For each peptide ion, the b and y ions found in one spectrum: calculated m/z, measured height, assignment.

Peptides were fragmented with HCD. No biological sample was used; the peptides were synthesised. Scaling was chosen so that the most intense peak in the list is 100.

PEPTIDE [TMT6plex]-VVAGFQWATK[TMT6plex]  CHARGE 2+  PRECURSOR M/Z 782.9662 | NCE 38
329.239 100 "b1"
376.276 47 "y1"
428.307 67 "b2"
477.323 45 "y2"
499.344 39 "b3"
548.361 47 "y3"
556.366 34 "b4"
703.434 29 "b5"
734.440 40 "y4"
831.493 44 "b6"
862.498 16 "y5"
1009.567 10 "y6"
1017.572 14 "b7"
1066.588 22 "y7"
1088.609 15 "b8"
1137.625 27 "y8"
1189.657 5 "b9"
1236.694 26 "y9"

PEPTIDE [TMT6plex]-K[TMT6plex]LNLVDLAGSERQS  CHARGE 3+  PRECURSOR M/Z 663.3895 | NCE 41
106.050 2 "y1"
234.108 4 "y2"
294.218 22 "b1++"
350.760 19 "b2++"
390.210 16 "y3"
407.781 100 "b3++"
464.323 29 "b4++"
513.857 11 "b5++"
519.252 3 "y4"
571.371 76 "b6++"
587.428 10 "b1"
606.284 3 "y5"
627.913 10 "b7++"
663.306 12 "y6"
663.431 5 "b8++"
691.942 3 "b9++"
700.512 2 "b2"
734.343 15 "y7"
814.555 8 "b3"
847.427 26 "y8"
927.639 2 "b4"
962.454 10 "y9"
1061.522 5 "y10"
1141.734 3 "b6"
1174.606 2 "y11"
1288.649 2 "y12"
1401.733 1 "y13"

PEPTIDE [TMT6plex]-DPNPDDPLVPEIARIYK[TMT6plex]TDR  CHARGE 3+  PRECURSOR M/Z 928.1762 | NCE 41
175.119 43 "y1"
290.146 2 "y2"
345.197 100 "b1"
391.194 2 "y3"
442.250 4 "b2"
556.293 24 "b3"
653.346 2 "b4"
682.914 4 "y9++"
748.451 1 "y4"
768.373 9 "b5"
795.962 6 "y11++"
845.496 2 "y12++"
883.399 27 "b6"
911.515 2 "y5"
950.565 37 "y14++"
1008.078 2 "y15++"
1024.599 2 "y6"
1093.536 2 "b8"
1114.118 1 "y17++"
1219.666 3 "y19++"

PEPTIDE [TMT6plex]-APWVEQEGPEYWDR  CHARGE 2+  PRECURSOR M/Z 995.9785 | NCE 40
175.119 85 "y1"
290.146 7 "y2"
301.207 100 "b1"
398.260 15 "b2"
476.225 10 "y3"
584.339 27 "b3"
639.289 31 "y4"
683.408 21 "b4"
768.331 2 "y5"
812.450 13 "b5"
865.384 10 "y6"
922.405 39 "y7"
940.509 6 "b6"
1051.448 7 "y8"
1069.552 4 "b7"
1126.573 4 "b8"
1179.506 8 "y9"
1308.549 6 "y10"
1407.618 5 "y11"
1690.750 2 "y13"

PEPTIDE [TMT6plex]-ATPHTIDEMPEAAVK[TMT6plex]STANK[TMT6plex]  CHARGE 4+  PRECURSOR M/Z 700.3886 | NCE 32
318.687 11 "b4++"
369.211 22 "b5++"
483.266 33 "b7++"
547.788 67 "b8++"
613.308 22 "b9++"
674.422 11 "y9++"
787.469 100 "y11++"

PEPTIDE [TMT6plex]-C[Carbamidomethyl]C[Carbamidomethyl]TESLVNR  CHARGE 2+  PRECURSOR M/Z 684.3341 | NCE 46
175.119 100 "y1"
289.162 14 "y2"
388.230 8 "y3"
390.201 29 "b1"
501.314 5 "y4"
550.232 20 "b2"
588.346 20 "y5"
651.279 17 "b3"
717.389 6 "y6"
780.322 48 "b4"
818.437 5 "y7"
867.354 44 "b5"
978.467 6 "y8"
980.438 9 "b6"

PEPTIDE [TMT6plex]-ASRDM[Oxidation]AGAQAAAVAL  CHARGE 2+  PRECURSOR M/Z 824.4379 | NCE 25
203.139 4 "y2"
302.207 2 "y3"
567.282 3 "b9++"
602.801 5 "b10++"
638.319 16 "b11++"
659.367 4 "b4"
673.838 60 "b12++"
674.338 27 "y14++"
723.372 100 "b13++"
758.891 65 "b14++"
1275.631 1 "b11"
1346.668 2 "b12"
1347.669 1 "y14"

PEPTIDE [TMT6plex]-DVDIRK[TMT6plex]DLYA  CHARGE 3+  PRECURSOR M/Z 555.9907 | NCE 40
253.118 5 "y2"
345.197 20 "b1"
444.266 10 "b2"
497.798 2 "y6++"
554.340 92 "y7++"
559.292 100 "b3"
661.388 4 "y9++"
672.377 1 "b4"

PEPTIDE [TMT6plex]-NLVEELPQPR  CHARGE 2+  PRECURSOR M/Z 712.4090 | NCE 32
175.119 10 "y1"
272.172 27 "y2"
344.213 60 "b1"
400.230 2 "y3"
457.297 53 "b2"
497.283 35 "y4"
556.366 43 "b3"
610.367 65 "y5"
685.408 44 "b4"
739.410 32 "y6"
814.451 100 "b5"
868.452 37 "y7"
927.535 75 "b6"
967.521 42 "y8"
1024.588 3 "b7"
1080.605 28 "y9"
1152.646 21 "b8"

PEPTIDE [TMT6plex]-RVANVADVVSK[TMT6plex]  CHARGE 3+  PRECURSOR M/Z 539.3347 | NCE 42
193.639 4 "b1++"
278.692 1 "b3++"
335.714 18 "b4++"
376.276 19 "y1"
385.248 10 "b5++"
386.271 3 "b1"
420.766 11 "b6++"
463.308 58 "y2"
478.280 100 "b7++"
527.814 6 "b8++"
556.377 1 "b3"
562.376 28 "y3"
577.348 1 "b9++"
661.445 10 "y4"
670.420 9 "b4"
769.488 2 "b5"
776.472 7 "y5"
840.525 1 "b6"
847.509 4 "y6"
955.552 20 "b7"
1054.621 2 "b8"

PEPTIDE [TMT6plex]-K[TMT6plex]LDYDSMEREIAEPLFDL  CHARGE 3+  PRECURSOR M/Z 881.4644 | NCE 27
132.102 5 "y1"
247.129 29 "y2"
350.760 3 "b2++"
394.197 22 "y3"
408.273 47 "b3++"
489.805 2 "b4++"
547.318 33 "b5++"
590.834 2 "b6++"
604.334 50 "y5"
720.876 5 "b8++"
733.377 3 "y6"
798.926 3 "b9++"
804.414 2 "y7"
815.539 5 "b3"
863.448 7 "b10++"
919.990 14 "b11++"
955.508 19 "b12++"
1020.030 100 "b13++"
1068.556 5 "b14++"
1093.629 3 "b5"
1125.098 65 "b15++"
1198.632 19 "b16++"
1256.146 10 "b17++"

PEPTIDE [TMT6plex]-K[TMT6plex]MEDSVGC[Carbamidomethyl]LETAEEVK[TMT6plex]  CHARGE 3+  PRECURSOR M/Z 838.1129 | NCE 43
294.218 5 "b1++"
359.738 3 "b2++"
376.276 60 "y1"
424.259 13 "b3++"
475.344 32 "y2"
481.773 100 "b4++"
525.289 50 "b5++"
574.324 3 "y8++"
574.823 19 "b6++"
587.428 12 "b1"
603.334 28 "b7++"
604.387 20 "y3"
682.850 3 "y10++"
683.349 25 "b8++"
718.469 4 "b2"
733.429 16 "y4"
739.891 7 "b9++"
804.466 16 "y5"
833.414 1 "y13++"
847.511 4 "b3"
905.514 12 "y6"
962.538 20 "b4"
1034.557 4 "y7"
1049.570 9 "b5"
1147.641 1 "y8"
1148.639 5 "b6"
1205.660 4 "b7"
1365.691 1 "b8"

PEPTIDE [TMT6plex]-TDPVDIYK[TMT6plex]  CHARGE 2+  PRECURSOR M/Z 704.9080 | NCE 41
331.218 16 "b1"
376.276 26 "y1"
446.245 100 "b2"
539.339 29 "y2"
543.298 4 "b3"
642.366 5 "b4"
652.423 28 "y3"
757.393 42 "b5"
767.450 14 "y4"
866.518 3 "y5"
870.477 7 "b6"
963.571 35 "y6"
1033.540 3 "b7"
1078.598 3 "y7"

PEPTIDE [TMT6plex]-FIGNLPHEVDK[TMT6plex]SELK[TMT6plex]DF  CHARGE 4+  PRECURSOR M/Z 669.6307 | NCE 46
166.086 2 "y1"
377.239 39 "b1"
490.323 23 "b2"
504.795 3 "b7++"
547.344 42 "b3"
569.316 1 "b8++"
602.333 1 "y11+++"
638.371 7 "y3"
661.387 100 "b4"
662.897 7 "y7++"
720.411 2 "y8++"
751.455 5 "y4"
769.945 4 "y9++"
774.471 24 "b5"
834.466 4 "y10++"
880.498 2 "y5"
902.996 2 "y11++"
967.530 3 "y6"